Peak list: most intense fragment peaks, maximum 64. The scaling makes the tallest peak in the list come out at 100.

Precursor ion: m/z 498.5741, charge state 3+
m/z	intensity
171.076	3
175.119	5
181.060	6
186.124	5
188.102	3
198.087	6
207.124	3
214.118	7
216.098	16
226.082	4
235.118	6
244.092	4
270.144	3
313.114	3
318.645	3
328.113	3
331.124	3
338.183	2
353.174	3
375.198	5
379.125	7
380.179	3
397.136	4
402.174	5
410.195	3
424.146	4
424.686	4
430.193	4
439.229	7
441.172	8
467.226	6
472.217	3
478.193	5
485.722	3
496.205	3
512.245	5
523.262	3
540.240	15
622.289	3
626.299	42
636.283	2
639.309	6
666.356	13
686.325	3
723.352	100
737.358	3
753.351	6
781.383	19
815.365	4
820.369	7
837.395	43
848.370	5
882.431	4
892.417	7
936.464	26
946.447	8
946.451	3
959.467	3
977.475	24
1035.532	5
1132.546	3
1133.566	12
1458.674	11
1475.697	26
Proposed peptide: QDTNVVNPHNAER
Certainty: 99%
Also possible: none
Modifications: none
Formula: C60H96N22O23
Monoisotopic mass: 1492.7019 Da
Mass error: -0.9 ppm
Intensity explained: 59%
Cleavages seen: 8 of 12
Observed mass: 1492.700 Da
Residues the ladder does not order: Q1-D2, T3-N4, H9-N10, A11-E12
What each peak is:
171.076	3	?
175.119	5	y1
181.060	6	?
186.124	5	NV-CO internal
188.102	3	y3++
198.087	6	?
207.124	3	PH-CO internal
214.118	7	NV internal
216.098	16	a2
226.082	4	b2-H2O
235.118	6	PH internal
244.092	4	b2
270.144	3	?
313.114	3	DTN-H2O internal
318.645	3	?
328.113	3	b3-NH3
331.124	3	DTN internal
338.183	2	?
353.174	3	y6-H2O++
375.198	5	y3
379.125	7	?
380.179	3	?
397.136	4	?
402.174	5	?
410.195	3	y7-H2O++
424.146	4	?
424.686	4	?
430.193	4	DTNV internal
439.229	7	?
441.172	8	b4-H2O
467.226	6	?
472.217	3	y4-NH3
478.193	5	?
485.722	3	?
496.205	3	?
512.245	5	?
523.262	3	?
540.240	15	b5-H2O
622.289	3	?
626.299	42	y5
636.283	2	?
639.309	6	b6-H2O
666.356	13	?
686.325	3	?
723.352	100	y6
737.358	3	?
753.351	6	b7-H2O
781.383	19	?
815.365	4	?
820.369	7	y7-NH3
837.395	43	y7
848.370	5	?
882.431	4	?
892.417	7	?
936.464	26	y8
946.447	8	?
946.451	3	?
959.467	3	?
977.475	24	?
1035.532	5	y9
1132.546	3	y10-NH3
1133.566	12	?
1458.674	11	?
1475.697	26	?

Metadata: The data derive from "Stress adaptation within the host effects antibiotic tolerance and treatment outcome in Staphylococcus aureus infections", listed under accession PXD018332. Sample from Staphylococcus aureus. Experimental condition: extract: insoluble protein fraction, trypsin digest. Protein cleavage by trypsin. MS used: Q Exactive.